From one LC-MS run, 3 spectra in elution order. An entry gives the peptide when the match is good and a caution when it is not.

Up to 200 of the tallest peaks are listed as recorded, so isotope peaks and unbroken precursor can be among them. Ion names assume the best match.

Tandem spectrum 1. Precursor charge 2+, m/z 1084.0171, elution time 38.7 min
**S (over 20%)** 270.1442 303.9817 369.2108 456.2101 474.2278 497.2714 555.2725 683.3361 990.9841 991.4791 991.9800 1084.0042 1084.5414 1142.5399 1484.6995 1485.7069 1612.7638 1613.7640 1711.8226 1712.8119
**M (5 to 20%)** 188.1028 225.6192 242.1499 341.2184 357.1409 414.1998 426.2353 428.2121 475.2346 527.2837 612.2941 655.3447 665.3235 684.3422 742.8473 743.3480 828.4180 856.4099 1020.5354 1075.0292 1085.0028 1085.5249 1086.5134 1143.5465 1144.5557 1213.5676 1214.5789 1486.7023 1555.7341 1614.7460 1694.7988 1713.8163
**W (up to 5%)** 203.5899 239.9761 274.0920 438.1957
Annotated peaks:
270.1442 → int(P(+15.99)GV)
357.1409 → b4
369.2108 → int(P(+15.99)GVV)
426.2353 → int(P(+15.99)GVVG)
428.2121 → a5
438.1957 → b5-H2O
456.2101 → b5
474.2278 → y4
475.2346 → y4 isotope
497.2714 → int(P(+15.99)GVVGA)
527.2837 → a6
555.2725 → b6
612.2941 → b7
665.3235 → b8-H2O
683.3361 → b8
684.3422 → b8 isotope
742.8473 → y16 2+
743.3480 → y16 2+ isotope
828.4180 → y8
856.4099 → y19 2+
990.9841 → y22 2+
991.4791 → y22 2+ isotope
991.9800 → y22 2+ 2nd isotope
1075.0292 → precursor-H2O 2+
1142.5399 → y12
1143.5465 → y12 isotope
1144.5557 → y12 2nd isotope
1213.5676 → y13
1214.5789 → y13 isotope
1484.6995 → y16
1485.7069 → y16 isotope
1486.7023 → y16 2nd isotope
1555.7341 → y17
1612.7638 → y18
1613.7640 → y18 isotope
1694.7988 → y19-NH3
1711.8226 → y19
1712.8119 → y19 isotope
1713.8163 → y19 2nd isotope
Candidate: GEP(+15.99)GVVGAP(+15.99)GTAGP(+15.99)SGPSGLP(+15.99)GER
Est. probability: 0.35

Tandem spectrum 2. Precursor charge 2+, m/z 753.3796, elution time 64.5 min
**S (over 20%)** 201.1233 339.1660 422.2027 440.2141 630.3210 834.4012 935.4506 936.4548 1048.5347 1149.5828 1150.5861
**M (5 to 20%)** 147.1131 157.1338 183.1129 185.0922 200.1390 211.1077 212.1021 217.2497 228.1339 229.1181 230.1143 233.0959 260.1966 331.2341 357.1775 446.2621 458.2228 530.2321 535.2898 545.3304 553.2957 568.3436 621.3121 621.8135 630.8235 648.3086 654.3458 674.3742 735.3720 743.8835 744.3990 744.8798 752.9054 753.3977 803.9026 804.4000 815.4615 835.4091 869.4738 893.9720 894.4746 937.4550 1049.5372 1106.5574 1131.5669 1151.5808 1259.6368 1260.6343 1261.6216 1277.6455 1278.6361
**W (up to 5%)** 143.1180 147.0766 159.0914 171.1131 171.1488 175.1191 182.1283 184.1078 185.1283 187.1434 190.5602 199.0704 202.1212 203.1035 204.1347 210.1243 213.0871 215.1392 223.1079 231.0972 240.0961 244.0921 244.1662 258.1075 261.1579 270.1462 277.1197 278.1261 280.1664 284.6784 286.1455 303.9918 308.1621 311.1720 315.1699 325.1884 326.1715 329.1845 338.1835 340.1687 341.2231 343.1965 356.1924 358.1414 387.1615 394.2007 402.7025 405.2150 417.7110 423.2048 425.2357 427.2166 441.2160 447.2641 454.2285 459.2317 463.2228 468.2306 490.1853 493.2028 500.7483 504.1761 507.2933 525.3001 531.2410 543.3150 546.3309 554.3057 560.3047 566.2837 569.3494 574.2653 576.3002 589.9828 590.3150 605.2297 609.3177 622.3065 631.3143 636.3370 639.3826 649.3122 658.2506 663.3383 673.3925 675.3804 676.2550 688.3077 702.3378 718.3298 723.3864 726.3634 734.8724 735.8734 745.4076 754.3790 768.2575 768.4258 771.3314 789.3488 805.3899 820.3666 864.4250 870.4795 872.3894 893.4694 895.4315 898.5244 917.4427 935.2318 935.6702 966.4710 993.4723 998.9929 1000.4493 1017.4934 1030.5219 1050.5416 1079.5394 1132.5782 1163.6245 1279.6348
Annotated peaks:
147.1131 → y1
157.1338 → int(AL-CO)
185.1283 → int(AL)
187.1434 → int(TL-CO)
200.1390 → int(VQ-CO)
201.1233 → a2
211.1077 → b2-H2O
212.1021 → int(QT-H2O)
215.1392 → int(TL)
228.1339 → int(VQ)
229.1181 → b2
230.1143 → int(QT)
260.1966 → y2
325.1884 → int(QTL-H2O)
329.1845 → a3
331.2341 → y3
339.1660 → b3-H2O
340.1687 → b3-H2O isotope
343.1965 → int(QTL)
357.1775 → b3
440.2141 → b4-H2O
441.2160 → b4-H2O isotope
446.2621 → y4
447.2641 → y4 isotope
458.2228 → b4
468.2306 → y8 2+
504.1761 → int(C(+57.02)EVD)
545.3304 → y5
546.3309 → y5 isotope
553.2957 → b5-H2O
566.2837 → y10-H2O 2+
630.3210 → y11-H2O 2+
630.8235 → y11-H2O 2+ isotope
654.3458 → b6-H2O
674.3742 → y6
675.3804 → y6 isotope
834.4012 → y7
835.4091 → y7 isotope
917.4427 → y8-H2O
935.4506 → y8
936.4548 → y8 isotope
937.4550 → y8 2nd isotope
1030.5219 → y9-H2O
1048.5347 → y9
1049.5372 → y9 isotope
1050.5416 → y9 2nd isotope
1131.5669 → y10-H2O
1132.5782 → y10-H2O isotope
1149.5828 → y10
1150.5861 → y10 isotope
1151.5808 → y10 2nd isotope
1259.6368 → y11-H2O
1277.6455 → y11
Candidate: Q(+0.98)VQTLTC(+57.02)EVDALK
Est. probability: 0.99
Protein: Vimentin (VIM, P48616) | Order taken from the database: Q1-V2

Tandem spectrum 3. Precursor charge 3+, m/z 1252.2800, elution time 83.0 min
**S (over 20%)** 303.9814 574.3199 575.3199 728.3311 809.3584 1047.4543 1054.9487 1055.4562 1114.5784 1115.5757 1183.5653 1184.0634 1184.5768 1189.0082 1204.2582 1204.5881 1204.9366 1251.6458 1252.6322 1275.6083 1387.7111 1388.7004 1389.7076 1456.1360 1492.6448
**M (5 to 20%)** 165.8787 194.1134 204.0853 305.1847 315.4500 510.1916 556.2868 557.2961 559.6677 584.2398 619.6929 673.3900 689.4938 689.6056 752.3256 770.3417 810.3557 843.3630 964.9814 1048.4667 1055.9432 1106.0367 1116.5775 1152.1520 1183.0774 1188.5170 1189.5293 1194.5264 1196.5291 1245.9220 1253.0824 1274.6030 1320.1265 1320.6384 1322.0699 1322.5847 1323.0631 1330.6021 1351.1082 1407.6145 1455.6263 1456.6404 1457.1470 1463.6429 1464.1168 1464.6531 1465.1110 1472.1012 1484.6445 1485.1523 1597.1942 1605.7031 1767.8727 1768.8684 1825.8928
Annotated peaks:
305.1847 → y3
574.3199 → y6
575.3199 → y6 isotope
673.3900 → y7
1106.0367 → y23 2+
1114.5784 → y12
1115.5757 → y12 isotope
1116.5775 → y12 2nd isotope
1183.0774 → y25 2+
1274.6030 → b12
1275.6083 → b12 isotope
1387.7111 → b13
1767.8727 → b17
1768.8684 → b17 isotope
Candidate: AAPPRFPTGTYDLPGPEGPGPFEASQPADSAVPATASK selected as M+3
Est. probability: 0.45
Competing matches: AAPPRFPTGTYDLPGPEGPGPFEASQ(+0.98)PADSAVPATASK selected as M+2 [0.15]
Deamidation and a 13C precursor both add about 1 Da.

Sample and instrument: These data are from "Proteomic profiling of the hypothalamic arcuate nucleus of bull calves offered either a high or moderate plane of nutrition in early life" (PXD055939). The sample originates from Bos taurus. The proteins underwent trypsin digestion. Note that the data were acquired on Q Exactive HF with HCD fragmentation.